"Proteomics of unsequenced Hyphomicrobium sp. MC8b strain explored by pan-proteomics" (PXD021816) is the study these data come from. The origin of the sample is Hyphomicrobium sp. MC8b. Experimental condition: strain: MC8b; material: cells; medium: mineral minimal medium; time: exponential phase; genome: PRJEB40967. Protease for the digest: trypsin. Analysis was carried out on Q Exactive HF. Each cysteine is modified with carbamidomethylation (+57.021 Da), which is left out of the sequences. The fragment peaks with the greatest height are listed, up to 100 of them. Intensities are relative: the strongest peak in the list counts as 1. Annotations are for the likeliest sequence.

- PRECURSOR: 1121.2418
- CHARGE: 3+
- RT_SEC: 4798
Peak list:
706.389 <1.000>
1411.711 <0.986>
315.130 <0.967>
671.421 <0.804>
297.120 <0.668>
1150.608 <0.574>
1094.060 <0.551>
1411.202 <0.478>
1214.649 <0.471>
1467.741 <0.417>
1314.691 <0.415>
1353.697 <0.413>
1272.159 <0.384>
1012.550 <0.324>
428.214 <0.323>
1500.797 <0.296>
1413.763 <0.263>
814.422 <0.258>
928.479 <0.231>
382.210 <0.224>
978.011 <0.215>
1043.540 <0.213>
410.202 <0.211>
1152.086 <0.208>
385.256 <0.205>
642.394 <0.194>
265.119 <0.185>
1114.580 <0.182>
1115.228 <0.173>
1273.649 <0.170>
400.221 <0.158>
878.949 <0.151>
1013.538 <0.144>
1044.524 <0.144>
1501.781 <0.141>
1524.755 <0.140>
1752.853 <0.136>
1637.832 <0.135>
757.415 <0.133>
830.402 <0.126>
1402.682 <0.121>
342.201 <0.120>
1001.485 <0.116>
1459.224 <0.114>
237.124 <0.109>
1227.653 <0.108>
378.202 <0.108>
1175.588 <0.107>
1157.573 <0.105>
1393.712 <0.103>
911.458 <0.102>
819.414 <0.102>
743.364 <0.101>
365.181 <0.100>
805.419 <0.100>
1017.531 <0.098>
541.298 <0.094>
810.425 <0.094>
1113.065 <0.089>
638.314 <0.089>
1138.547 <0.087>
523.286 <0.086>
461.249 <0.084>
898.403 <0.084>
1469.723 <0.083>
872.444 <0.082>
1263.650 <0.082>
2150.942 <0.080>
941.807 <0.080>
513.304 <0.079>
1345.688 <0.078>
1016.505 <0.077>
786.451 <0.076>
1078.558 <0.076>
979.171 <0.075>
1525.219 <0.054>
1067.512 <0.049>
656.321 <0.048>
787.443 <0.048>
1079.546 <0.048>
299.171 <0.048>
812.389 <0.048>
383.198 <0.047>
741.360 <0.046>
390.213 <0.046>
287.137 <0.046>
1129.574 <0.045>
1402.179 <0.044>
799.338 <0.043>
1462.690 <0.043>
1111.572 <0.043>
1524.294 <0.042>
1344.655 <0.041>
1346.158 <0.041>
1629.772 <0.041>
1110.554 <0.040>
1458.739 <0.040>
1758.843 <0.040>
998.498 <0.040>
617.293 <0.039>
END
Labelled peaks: 706.389 y14++ | 1411.711 y26++ isotope | 315.130 b3+ | 671.421 y7+ | 297.120 b3-H2O+ | 1150.608 y22++ | 1094.060 y21++ | 1411.202 y26++ | 1214.649 y23++ | 1467.741 y27++ | 1353.697 y25++ | 1272.159 y24++ | 1012.550 y10+ | 428.214 b4+ | 814.422 y16++ | 928.479 y18++ | 978.011 y19++ | 1043.540 y20++ | 410.202 b4-H2O+ | 1115.228 parent-H2O+++ | 400.221 a4+ | 878.949 y17++ | 1402.682 y26-NH3++ | 342.201 internal ILD | 1459.224 y27-NH3++ | 1175.588 b10+ | 1157.573 b10-H2O+ | 805.419 y16-H2O++ | 541.298 b5+ | 638.314 b6-H2O+ | 523.286 b5-H2O+ | 1263.650 y24-NH3++ | 513.304 a5+ | 786.451 y8+ | 656.321 b6+ | 299.171 internal GQI | 287.137 a3+ | 1402.179 y26-H2O++ | 1524.294 y28++ | 1346.158 b24++ | 1458.739 y27-H2O++
Proposed peptides:
  EGQILDYDKLTMVVETDGSVRPEDAVALAAR | confident, 99%
PTMs: none
Monoisotopic mass: 3360.6871 Da
Mass error: +4.9 ppm
Share of listed intensity explained: 64%
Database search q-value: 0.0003
Protein: DNA-directed RNA polymerase subunit alpha (rpoA, N0BDG0)
Location: 193-223
Measured neutral mass: 3360.704 Da